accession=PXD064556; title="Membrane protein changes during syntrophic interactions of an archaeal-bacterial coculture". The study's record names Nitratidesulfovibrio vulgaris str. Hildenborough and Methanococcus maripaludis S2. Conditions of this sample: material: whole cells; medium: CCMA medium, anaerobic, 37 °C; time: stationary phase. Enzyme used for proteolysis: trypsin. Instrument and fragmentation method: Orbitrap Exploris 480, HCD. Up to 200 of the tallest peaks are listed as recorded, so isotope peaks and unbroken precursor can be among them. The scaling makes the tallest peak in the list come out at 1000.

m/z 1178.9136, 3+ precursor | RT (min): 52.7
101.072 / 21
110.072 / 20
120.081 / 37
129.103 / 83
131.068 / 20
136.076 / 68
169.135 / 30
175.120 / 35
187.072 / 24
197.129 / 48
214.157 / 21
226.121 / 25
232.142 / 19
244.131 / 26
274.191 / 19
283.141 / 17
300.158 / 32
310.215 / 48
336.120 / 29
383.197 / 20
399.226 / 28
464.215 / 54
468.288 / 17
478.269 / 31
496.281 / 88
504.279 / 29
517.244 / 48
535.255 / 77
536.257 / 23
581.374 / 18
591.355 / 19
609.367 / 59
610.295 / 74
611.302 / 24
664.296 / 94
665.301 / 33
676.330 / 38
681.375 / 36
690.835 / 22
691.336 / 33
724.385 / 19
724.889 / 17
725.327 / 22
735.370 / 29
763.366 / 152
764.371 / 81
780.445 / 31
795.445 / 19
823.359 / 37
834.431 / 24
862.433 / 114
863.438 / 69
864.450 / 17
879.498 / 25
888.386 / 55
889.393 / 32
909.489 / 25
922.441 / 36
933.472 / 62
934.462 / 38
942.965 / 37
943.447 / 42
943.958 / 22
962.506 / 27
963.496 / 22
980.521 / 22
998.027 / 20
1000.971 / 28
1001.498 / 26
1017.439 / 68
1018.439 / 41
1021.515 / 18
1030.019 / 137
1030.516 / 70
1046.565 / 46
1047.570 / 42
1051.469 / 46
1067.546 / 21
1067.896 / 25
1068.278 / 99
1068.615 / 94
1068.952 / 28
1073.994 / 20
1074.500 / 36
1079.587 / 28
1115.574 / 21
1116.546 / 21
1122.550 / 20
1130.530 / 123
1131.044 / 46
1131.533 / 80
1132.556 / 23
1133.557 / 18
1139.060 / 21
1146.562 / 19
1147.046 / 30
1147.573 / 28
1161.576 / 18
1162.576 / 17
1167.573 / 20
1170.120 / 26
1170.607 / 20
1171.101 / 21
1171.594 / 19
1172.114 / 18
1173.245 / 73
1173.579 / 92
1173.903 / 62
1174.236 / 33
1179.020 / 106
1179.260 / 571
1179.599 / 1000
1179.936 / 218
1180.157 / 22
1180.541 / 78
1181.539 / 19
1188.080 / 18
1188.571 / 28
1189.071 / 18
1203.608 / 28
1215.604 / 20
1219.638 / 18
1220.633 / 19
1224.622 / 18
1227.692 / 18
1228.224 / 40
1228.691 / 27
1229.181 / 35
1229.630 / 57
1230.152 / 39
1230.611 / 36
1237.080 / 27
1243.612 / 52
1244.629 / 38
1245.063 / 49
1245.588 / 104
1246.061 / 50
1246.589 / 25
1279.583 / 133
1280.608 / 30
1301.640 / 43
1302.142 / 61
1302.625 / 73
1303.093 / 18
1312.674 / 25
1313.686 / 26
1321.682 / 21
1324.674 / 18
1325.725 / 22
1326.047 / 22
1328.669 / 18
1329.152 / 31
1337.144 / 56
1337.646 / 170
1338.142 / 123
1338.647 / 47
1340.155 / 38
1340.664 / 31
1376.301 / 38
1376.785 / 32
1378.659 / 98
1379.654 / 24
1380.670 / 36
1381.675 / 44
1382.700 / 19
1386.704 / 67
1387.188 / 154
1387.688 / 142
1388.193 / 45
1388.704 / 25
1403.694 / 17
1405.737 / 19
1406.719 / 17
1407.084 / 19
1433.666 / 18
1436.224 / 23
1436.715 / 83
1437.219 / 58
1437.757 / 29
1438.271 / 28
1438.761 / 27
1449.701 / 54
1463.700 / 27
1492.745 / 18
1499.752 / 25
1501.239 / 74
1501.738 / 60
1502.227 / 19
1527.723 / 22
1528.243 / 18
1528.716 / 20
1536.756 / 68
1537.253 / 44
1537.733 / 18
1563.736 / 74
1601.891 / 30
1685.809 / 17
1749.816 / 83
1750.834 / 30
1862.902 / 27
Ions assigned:
175.120,y1 +R
232.142,y2 +G
610.295,y5 +TNY
725.327,y6 +D
888.386,y7 +Y
1017.439,y8 +E
1130.530,y9 +L
1243.612,y10 +L
1380.670,y11 +H
690.835,y11^2+
1527.723,y12 +F
942.965,y16^2+
1073.994,y18^2+ +FD
1188.080,y20^2+ +DL
1245.063,y21^2+ +N
1301.640,y22^2+ +I
1337.144,y23^2+ +A
1436.224,y25^2+ +VV
336.120,b3 +YGD
464.215,b4 +K
535.255,b5 +A
664.296,b6 +E
763.366,b7 +V
862.433,b8 +V
933.472,b9 +A
1046.565,b10 +I
1146.562,b21^2+
517.244,b5-H2O
735.370,a7
1173.245,p-NH3^3+
226.121,int. AAT-H2O
244.131,int. AAT
399.226,int. AEVV
110.072,Imm-H
120.081,Imm-F
136.076,Imm-Y
536.257,b5 isotope
611.302,y5 isotope
665.301,b6 isotope
691.336,y11^2+ isotope
764.371,b7 isotope
863.438,b8 isotope
889.393,y7 isotope
1018.439,y8 isotope
1047.570,b10 isotope
1074.500,y18^2+ isotope
1131.533,y9 isotope
1173.579,p-NH3^3+ isotope
1302.142,y22^2+ isotope
1337.646,y23^2+ isotope
1338.142,y23^2+ 2nd isotope
1338.647,y23^2+ 3rd isotope
1381.675,y11 isotope
1528.716,y12 isotope
Sequence: YGDKAEVVAINDLFDAATNFHLLEYDTNYGR (confidence 90%)
Modified residues: none
Calculated mass: 3533.6739 Da
Precursor mass error: +12.7 ppm
Backbone bonds with an ion: 21 of 30
Protein match: Glyceraldehyde-3-phosphate dehydrogenase (gap-1, Q72EL3)
Neutral mass: 3533.719 Da
Another precursor seems to contribute: EGIPVIWNAVVEEVM[+15.9949]GDTEVR [z=2] - b2 187.072, y2 274.191, b3 300.158, b5 496.281, y4 504.279, b6 609.367, y6 676.330, b7 795.445, b8 909.489, y8 922.441, b9 980.521, y12 1378.659, y13 1449.701, y14 1563.736, y15 1749.816, y16 1862.902